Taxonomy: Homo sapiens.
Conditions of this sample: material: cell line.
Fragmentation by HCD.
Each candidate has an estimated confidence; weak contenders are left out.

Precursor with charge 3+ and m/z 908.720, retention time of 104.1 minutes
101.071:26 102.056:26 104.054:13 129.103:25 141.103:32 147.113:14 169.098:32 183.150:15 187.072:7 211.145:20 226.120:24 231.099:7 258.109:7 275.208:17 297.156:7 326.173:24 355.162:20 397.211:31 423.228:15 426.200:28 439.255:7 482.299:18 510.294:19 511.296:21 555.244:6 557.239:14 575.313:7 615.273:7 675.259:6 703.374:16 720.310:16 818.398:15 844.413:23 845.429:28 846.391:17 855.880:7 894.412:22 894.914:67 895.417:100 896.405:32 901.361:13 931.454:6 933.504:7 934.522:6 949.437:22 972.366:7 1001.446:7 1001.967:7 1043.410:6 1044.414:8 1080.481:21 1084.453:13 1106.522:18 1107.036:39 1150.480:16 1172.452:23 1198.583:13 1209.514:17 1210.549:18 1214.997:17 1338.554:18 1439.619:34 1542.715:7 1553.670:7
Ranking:
- APQEMGDENAEITEEMMDQANDKK - very high, 99%
Bonds covered: 17 of 23
Species: Homo sapiens
Assignments: 101.071 Imm-Q, 102.056 Imm-E, 104.054 Imm-M, 129.103 y1-H2O, 141.103 a2, 147.113 y1, 169.098 b2, 275.208 y2, 297.156 b3, 355.162 internal PQE, 426.200 b4, 557.239 b5, 575.313 y5, 703.374 y6, 720.310 y12(2+), 818.398 y7, 949.437 y8, 972.366 b9, 1043.410 b10, 1044.414 b10 iso1, 1080.481 y9, 1084.453 y19(2+), 1172.452 b11, 1209.514 y10, 1338.554 y11, 1439.619 y12